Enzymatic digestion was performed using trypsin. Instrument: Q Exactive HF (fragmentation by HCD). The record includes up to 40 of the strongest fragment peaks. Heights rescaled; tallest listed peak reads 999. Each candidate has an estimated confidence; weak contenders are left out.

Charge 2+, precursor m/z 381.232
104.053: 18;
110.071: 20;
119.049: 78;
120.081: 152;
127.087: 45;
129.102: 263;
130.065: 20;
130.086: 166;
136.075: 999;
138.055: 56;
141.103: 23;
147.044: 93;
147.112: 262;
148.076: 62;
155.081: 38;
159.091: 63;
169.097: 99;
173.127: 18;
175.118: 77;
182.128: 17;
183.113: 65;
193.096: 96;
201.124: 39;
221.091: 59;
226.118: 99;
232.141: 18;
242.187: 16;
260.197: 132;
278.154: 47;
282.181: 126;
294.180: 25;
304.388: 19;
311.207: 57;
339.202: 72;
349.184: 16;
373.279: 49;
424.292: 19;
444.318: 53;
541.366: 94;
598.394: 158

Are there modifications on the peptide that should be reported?
Negative.

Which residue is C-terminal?
Lysine (K).

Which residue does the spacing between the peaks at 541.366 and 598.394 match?
Measured gap 57.028 versus residue mass 57.021: a match to glycine (G).

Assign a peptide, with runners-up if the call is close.
YGPAIIK - confident, 99%

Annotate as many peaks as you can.
| m/z | ion |
|---|---|
| 127.09 | int GP-CO |
| 129.10 | y1-H2O |
| 130.09 | y1-NH3 |
| 136.08 | immonium Y |
| 141.10 | int PA-CO |
| 147.11 | y1 |
| 155.08 | int GP |
| 169.10 | int PA |
| 193.10 | a2 |
| 221.09 | b2 |
| 226.12 | int GPA |
| 242.19 | y2-H2O |
| 260.20 | y2 |
| 282.18 | int PAI |
| 339.20 | int GPAI |
| 373.28 | y3 |
| 444.32 | y4 |
| 541.37 | y5 |
| 598.39 | y6 |

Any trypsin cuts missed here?
No, none.